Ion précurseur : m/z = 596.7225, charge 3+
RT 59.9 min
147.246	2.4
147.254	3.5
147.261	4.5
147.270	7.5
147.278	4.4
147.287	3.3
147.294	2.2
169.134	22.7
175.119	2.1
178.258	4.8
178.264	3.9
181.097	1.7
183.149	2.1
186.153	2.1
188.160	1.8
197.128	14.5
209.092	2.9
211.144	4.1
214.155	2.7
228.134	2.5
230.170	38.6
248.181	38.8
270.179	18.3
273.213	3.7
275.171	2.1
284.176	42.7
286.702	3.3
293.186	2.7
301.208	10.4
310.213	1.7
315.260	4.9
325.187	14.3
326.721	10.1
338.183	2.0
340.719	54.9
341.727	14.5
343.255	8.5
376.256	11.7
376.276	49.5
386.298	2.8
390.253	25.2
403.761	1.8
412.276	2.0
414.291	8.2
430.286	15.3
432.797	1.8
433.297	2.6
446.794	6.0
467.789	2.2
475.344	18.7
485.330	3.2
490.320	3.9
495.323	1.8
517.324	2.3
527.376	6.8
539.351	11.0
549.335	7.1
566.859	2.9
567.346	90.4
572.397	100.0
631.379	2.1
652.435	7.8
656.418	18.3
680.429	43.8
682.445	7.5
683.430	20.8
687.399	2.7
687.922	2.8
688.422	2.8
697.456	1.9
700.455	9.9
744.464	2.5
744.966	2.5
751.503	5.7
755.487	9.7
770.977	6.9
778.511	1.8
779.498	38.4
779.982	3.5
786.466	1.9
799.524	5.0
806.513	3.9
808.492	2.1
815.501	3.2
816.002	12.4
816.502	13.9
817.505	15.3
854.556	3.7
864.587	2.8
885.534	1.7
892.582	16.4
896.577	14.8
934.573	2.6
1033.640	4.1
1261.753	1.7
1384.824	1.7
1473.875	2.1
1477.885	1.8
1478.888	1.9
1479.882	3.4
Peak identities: 169.134 [int. PV-CO], 183.149 [int. LP-CO], 197.128 [int. PV], 211.144 [int. LP], 228.134 [int. VQ], 230.170 [tag ion], 275.171 [b3-H2O^2+], 284.176 [b3^2+], 286.702 [y3^2+], 310.213 [int. VLP], 315.260 [a1], 325.187 [int. PVQ], 338.183 [int. SHL], 340.719 [b4^2+], 343.255 [b1], 376.276 [y1], 390.253 [b5^2+], 412.276 [b2-H2O], 430.286 [b2], 446.794 [b6^2+], 475.344 [y2], 495.323 [b7^2+], 539.351 [a3], 549.335 [b3-H2O], 567.346 [b3], 572.397 [y3], 652.435 [a4], 680.429 [b4], 682.445 [y4-H2O], 683.430 [y4-NH3], 700.455 [y4], 751.503 [a5], 779.498 [b5], 799.524 [y5], 864.587 [a6], 892.582 [b6], 896.577 [y6]
Interpretation: [TMT6plex]-ISHLVLPVQPVK[TMT6plex]
Assignment confidence: 0.99
Modifications: a TMT 6/10/11-plex tag on the N-terminus and a TMT 6/10/11-plex tag on K12 | Calculated monoisotopic mass: 1787.1439 Da | Explained intensity: 68% | Cleavages seen: 11 of 11 | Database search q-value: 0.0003 | Protein match: Torsin-1A-interacting protein 1 (LOC100755074, G3H7J2) | Protein positions: 459-470 | Neutral mass: 1787.146 Da

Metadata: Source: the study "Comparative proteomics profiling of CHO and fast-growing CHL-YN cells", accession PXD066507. The sample under study is from Cricetulus griseus. Conditions of this sample: tmt channels: CHO-K1-IgG cells, CHL-YN-IgG cells, lung tissue (triplicates); fraction: 23. Enzyme used for proteolysis: trypsin. Instrument = Orbitrap Fusion Lumos; fragmentation = HCD.